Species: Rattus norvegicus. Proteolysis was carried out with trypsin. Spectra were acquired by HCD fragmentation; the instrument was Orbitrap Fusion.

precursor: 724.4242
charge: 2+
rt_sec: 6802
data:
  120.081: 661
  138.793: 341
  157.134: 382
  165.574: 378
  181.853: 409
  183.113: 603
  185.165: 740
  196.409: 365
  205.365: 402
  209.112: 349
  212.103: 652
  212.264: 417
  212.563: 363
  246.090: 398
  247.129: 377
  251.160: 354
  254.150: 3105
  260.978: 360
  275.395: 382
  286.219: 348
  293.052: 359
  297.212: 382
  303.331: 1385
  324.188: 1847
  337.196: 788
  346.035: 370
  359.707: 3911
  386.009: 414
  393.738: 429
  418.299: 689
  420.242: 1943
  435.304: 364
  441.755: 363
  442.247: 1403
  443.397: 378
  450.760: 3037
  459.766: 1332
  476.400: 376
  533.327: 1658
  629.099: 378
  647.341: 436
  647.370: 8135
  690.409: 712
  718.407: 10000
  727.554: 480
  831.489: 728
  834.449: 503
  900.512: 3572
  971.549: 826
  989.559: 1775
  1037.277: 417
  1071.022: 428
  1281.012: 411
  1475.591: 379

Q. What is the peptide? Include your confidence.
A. (tmtpro)-DLNALSALVLD
Match confidence: high, 99%

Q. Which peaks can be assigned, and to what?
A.
247.13	y2
420.24	b1
533.33	b2
647.37	b3
690.41	a4
718.41	b4
831.49	b5
900.51	b6-H2O
971.55	b7-H2O
989.56	b7

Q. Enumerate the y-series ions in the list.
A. y2.

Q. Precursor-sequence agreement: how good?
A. Taking 724.4200 as the calculated m/z, the error equals +5.8 ppm.